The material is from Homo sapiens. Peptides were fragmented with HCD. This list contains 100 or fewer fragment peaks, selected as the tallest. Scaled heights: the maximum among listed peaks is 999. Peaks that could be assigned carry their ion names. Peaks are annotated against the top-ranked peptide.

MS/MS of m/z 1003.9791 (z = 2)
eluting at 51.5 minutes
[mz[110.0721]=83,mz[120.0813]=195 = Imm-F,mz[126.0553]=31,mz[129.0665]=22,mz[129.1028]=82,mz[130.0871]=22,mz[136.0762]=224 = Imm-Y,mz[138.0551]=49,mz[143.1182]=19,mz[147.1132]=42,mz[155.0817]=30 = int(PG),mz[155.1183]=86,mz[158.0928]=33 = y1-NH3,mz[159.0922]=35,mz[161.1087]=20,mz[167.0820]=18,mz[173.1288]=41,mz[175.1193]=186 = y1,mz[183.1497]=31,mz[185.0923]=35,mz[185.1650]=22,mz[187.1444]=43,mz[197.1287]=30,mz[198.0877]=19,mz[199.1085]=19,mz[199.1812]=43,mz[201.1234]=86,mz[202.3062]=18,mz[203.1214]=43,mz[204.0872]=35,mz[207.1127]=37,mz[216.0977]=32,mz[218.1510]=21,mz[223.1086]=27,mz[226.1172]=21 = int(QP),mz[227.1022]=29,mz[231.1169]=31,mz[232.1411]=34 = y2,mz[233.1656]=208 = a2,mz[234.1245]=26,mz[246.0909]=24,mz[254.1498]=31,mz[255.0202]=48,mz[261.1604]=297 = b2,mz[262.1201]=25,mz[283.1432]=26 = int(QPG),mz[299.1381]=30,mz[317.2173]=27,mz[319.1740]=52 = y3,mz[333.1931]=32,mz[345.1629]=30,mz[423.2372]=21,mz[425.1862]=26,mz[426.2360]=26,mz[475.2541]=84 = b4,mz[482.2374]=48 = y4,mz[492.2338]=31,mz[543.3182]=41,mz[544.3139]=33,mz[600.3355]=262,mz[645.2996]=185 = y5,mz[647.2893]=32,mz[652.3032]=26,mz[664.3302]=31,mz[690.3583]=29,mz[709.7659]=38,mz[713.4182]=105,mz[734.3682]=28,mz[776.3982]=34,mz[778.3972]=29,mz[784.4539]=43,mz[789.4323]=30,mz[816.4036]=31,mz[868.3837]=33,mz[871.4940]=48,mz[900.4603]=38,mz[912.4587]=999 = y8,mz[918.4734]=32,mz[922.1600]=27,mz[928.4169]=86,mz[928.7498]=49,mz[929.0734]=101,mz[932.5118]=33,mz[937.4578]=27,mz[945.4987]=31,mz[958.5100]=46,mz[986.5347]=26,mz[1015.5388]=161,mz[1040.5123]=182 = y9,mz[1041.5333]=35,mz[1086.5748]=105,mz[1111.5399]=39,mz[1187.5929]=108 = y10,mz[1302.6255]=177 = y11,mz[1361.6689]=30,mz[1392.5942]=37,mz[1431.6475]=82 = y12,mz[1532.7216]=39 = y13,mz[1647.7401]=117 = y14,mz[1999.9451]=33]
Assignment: FLVDTEDFQPGLYYSGR
Estimated confidence: almost certain, 99%
Modified residues: none
Monoisotopic mass: 2005.9422 Da
Precursor error: +0.7 ppm
Protein match: Alsin (ALS2, Q96Q42)
Residues: 624-640
Precursor neutral mass: 2005.944 Da